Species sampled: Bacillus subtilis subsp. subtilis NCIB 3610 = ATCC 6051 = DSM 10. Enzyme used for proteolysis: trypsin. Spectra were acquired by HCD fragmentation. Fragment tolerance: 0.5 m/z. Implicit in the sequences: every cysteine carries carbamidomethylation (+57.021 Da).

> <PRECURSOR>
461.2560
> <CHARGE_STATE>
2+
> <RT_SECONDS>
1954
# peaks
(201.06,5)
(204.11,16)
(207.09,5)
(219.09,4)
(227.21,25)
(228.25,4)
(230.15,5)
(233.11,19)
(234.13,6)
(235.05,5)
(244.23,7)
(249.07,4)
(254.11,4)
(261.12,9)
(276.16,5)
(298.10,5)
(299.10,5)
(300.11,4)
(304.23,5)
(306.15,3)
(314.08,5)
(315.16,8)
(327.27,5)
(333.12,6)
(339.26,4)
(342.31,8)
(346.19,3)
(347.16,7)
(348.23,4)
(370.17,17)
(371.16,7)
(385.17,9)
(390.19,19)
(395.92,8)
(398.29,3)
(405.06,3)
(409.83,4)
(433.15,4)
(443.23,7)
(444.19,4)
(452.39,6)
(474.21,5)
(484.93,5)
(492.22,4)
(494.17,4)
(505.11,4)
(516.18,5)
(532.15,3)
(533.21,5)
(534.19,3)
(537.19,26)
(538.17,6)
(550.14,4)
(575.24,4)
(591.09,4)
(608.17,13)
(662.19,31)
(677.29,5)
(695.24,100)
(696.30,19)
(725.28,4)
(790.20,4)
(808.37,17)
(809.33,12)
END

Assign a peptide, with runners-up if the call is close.
LLSAFGEGK [very high]

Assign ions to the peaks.
y2+ 204.11; y3+ 333.12; y4+ 390.19; y5+ 537.19; y6+ 608.17; y7+ 695.24; y8+ 808.37; b2+ 227.21; b3+ 314.08; b4+ 385.17; y3-H2O+ 315.16; y7-H2O+ 677.29; y5+ isotope 538.17; y7+ isotope 696.30